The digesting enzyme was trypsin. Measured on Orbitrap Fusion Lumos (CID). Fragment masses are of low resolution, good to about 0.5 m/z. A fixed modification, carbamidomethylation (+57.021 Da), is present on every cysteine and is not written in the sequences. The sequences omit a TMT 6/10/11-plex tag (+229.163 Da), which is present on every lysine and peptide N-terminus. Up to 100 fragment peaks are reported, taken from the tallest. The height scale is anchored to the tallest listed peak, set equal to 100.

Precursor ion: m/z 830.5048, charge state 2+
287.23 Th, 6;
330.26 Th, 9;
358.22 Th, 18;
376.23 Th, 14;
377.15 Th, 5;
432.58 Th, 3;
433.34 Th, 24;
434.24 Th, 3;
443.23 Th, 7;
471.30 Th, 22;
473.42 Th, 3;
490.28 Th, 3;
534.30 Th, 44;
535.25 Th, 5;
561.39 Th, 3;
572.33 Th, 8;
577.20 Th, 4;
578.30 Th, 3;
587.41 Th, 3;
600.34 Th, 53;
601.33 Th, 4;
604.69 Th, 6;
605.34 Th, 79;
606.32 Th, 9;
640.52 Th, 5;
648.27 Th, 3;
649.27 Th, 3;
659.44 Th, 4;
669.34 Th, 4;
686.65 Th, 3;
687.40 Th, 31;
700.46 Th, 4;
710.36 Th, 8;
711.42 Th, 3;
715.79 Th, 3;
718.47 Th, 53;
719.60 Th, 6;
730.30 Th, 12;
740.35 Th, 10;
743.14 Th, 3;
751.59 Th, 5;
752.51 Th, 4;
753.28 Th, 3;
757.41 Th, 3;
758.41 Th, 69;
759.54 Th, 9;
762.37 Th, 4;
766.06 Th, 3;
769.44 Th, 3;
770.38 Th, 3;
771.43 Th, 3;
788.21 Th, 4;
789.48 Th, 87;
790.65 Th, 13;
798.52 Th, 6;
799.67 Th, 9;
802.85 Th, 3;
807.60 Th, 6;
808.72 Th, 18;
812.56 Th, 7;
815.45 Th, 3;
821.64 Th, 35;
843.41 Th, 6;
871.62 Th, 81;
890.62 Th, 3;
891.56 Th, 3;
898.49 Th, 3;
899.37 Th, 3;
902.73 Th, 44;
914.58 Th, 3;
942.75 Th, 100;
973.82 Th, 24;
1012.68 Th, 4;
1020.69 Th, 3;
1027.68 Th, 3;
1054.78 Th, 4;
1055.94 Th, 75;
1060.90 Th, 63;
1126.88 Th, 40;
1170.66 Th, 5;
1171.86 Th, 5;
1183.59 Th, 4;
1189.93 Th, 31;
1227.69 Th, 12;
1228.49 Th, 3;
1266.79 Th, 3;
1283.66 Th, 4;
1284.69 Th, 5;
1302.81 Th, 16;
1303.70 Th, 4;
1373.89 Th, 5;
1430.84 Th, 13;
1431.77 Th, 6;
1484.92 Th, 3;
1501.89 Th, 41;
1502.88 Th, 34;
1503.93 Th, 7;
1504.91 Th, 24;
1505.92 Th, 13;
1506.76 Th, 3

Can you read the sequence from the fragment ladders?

Charge 2+ and m/z 830.5048 put the neutral mass of the precursor at 1658.995 Da.

y ladder, starting at 19.018 for water plus a proton, read from the C-terminus:
y1 376.23: +357.21 = K(+229.16)
y2 433.34: +57.11 = G
y3 534.30: +100.96 = T
y4 605.34: +71.04 = A
y5 718.47: +113.13 = L/I
y6 789.48: +71.01 = A
y7 902.73: +113.25 = L/I
y8 973.82: +71.09 = A
y9 1060.90: +87.08 = S
y10 1189.93: +129.03 = E
y11 1302.81: +112.88 = L/I
y12 1373.89: +71.08 = A
What is left from the last y ion to MH+: 286.11 = G with the terminal +229.16

b series read N-terminus first; origin at a proton (1.007):
b1 287.23: +286.22 = G with the terminal +229.16
b2 358.22: +70.99 = A
b3 471.30: +113.08 = L/I
b4 600.34: +129.04 = E
b5 687.40: +87.06 = S
b6 758.41: +71.01 = A
b7 871.62: +113.21 = L/I
b8 942.75: +71.13 = A
b10 1126.88: +184.13 = a mass that would fit A + L/I, or P + S
b11 1227.69: +100.81 = T
Gap from the last b ion to MH+ - H2O: 414.30 = a mass that would fit G + K(+229.16)

It matches GALESAIAIATGK, which is 1658.997 Da by calculation. Caveat: nothing in these steps tells L from I.

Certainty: 99%
Annotation:
- 287.23: b(1)
- 330.26: a(2)
- 358.22: b(2)
- 376.23: y(1)
- 377.15: y(1) 13C
- 433.34: y(2)
- 434.24: y(2) 13C
- 471.30: b(3)
- 534.30: y(3)
- 535.25: y(3) 13C
- 572.33: a(4)
- 587.41: y(4)-H2O
- 600.34: b(4)
- 601.33: b(4) 13C
- 605.34: y(4)
- 606.32: y(4) 13C
- 659.44: a(5)
- 669.34: b(5)-H2O
- 687.40: b(5)
- 700.46: y(5)-H2O
- 718.47: y(5)
- 719.60: y(5) 13C
- 740.35: b(6)-H2O
- 758.41: b(6)
- 759.54: b(6) 13C
- 771.43: y(6)-H2O
- 789.48: y(6)
- 790.65: y(6) 13C
- 821.64: precursor-H2O^2+
- 871.62: b(7)
- 902.73: y(7)
- 914.58: a(8)
- 942.75: b(8)
- 973.82: y(8)
- 1027.68: a(9)
- 1060.90: y(9)
- 1126.88: b(10)
- 1189.93: y(10)
- 1227.69: b(11)
- 1266.79: b(12)-H2O
- 1302.81: y(11)
- 1303.70: y(11) 13C
- 1373.89: y(12)